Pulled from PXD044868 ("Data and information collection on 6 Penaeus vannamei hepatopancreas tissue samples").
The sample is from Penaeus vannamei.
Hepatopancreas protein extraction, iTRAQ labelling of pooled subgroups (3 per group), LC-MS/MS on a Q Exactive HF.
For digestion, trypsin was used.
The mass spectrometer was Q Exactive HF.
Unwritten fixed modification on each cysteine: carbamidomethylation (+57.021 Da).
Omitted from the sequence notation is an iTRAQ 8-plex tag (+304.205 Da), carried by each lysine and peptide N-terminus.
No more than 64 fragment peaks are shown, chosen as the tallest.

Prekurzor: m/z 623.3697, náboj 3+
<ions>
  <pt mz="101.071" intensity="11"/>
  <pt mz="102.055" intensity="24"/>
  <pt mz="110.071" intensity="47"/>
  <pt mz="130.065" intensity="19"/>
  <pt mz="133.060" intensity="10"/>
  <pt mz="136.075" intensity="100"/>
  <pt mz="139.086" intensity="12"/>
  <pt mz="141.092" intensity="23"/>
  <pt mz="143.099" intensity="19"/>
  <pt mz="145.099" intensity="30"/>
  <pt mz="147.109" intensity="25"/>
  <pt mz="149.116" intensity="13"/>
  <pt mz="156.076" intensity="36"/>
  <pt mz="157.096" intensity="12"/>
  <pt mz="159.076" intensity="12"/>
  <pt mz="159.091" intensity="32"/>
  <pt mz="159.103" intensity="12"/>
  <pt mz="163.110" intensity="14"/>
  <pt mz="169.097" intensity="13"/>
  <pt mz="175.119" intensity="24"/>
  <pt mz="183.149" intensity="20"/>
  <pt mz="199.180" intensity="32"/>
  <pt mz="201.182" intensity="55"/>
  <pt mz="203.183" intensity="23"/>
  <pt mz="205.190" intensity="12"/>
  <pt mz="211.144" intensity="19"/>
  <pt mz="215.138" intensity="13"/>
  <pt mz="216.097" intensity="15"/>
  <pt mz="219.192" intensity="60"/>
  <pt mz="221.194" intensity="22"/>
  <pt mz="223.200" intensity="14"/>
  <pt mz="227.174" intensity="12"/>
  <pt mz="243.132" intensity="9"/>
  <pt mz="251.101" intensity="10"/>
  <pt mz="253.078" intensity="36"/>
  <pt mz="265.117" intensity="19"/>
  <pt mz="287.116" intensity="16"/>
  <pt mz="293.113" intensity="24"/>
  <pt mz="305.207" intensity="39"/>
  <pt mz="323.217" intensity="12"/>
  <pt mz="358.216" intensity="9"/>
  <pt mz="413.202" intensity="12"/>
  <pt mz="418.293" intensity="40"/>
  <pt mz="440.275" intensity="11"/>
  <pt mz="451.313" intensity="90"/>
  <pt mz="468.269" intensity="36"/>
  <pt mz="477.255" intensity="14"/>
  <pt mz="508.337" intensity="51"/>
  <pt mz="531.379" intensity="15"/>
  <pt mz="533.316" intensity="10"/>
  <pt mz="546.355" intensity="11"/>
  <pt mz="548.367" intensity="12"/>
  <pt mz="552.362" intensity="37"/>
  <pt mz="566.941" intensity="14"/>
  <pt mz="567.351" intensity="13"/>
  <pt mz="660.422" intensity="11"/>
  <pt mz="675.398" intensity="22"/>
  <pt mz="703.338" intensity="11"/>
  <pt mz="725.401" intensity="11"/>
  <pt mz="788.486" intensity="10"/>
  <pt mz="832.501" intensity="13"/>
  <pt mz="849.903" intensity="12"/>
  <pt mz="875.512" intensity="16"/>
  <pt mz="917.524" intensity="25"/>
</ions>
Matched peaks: y1 (451.313) | y2 (552.362) | b1 (418.293) | b2 (546.355) | b3 (675.398) | b4 (788.486) | b5 (917.524) | Imm-Q (101.071) | Imm-E (102.055)
Best match: LQELEINTATK [0.99]
Mods: only the fixed ones
Chemical formula: C68[13C]14H142N20[15N]2O26
Precursor mass error: -0.2 ppm
Bond coverage: 7 of 10
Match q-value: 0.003
Precursor neutral mass: 1867.087 Da
Order not shown by the fragments: I6-A9